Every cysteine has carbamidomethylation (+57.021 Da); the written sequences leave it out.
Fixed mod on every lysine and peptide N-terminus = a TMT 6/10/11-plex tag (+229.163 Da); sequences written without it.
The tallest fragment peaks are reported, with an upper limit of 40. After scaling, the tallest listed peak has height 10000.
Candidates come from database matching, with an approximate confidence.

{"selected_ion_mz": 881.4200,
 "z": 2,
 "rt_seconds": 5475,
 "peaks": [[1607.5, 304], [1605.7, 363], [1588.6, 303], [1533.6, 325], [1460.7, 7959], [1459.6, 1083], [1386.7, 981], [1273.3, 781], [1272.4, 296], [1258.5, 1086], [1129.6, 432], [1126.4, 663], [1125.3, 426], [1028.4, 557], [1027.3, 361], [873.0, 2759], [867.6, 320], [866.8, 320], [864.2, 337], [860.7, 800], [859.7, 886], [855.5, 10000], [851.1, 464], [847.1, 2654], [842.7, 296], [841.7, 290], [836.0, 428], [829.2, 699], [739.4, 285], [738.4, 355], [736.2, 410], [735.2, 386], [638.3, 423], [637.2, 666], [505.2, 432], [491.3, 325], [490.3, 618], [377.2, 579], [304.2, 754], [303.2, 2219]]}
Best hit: FLFTCETESDQR
Est. probability: 99%
Molecular formula: C73[13C]4H117N18[15N]O26S
Calculated mass: 1760.8242 Da
Error: +0.7 ppm
Matched intensity: 17%
Cleavages seen: 8 of 11
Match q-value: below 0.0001
Protein: ArfGAP with dual PH domains 1 (Adap1, E9PY16)
Protein positions: 334-345
Taxon: Mus musculus
Neutral mass: 1760.825 Da
Residues whose order the peaks leave open: T7-E8, S9-D10, Q11-R12
Fragment ions: y(2)+ = 303.2, b(1)+ = 377.2, b(2)+ = 490.3, y(4)+ = 505.2, b(3)+ = 637.2, y(6)+ = 735.2, b(4)+ = 738.4, y(7)+ = 864.2, y(9)+ = 1125.3, y(10)+ = 1272.4, b(10)+ = 1459.6

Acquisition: Sample organism: Mus musculus. Digestion was done with trypsin. The spectra were recorded with CID fragmentation. Fragments were measured at unit resolution, so match them within 0.5 m/z.